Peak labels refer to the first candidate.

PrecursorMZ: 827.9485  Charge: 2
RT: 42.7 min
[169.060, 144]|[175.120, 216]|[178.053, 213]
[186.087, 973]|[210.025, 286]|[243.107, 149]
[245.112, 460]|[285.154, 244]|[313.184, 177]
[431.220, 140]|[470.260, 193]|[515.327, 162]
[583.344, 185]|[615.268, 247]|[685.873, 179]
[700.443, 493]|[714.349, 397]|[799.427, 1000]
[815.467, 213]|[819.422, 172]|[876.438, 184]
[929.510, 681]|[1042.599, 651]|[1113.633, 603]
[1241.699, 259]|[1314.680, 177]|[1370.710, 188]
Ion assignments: y1 +R (175.120), y4 +LQV (515.327), y6 +GK (700.443), y7 +D (815.467), y8 +N (929.510), y9 +I (1042.599), y10 +A (1113.633), y11 +Q (1241.699), y12 2+ +E (685.873), y14 2+ +QV (799.427), b2 +GQ (186.087), b3 +V (285.154), b2-NH3 (169.060), p-NH3 2+ (819.422), int(QAI) (313.184)
Proposed peptide: GQVEQAINDGKLQVR
How sure: 99%
Mods: none
Elemental formula: C69H119N23O24
Explained intensity: 69%
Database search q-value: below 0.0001
Protein match: Integral membrane protein (RAM_06530, A0A9R0NSD3)
Residues: 101-115
Taxon: Amycolatopsis mediterranei
Order not shown by the fragments: G10-K11, L12-V14

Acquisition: The sample is from Amycolatopsis mediterranei S699. Conditions of this sample: material: cells. Enzyme: trypsin. Note that the instrument was Q Exactive.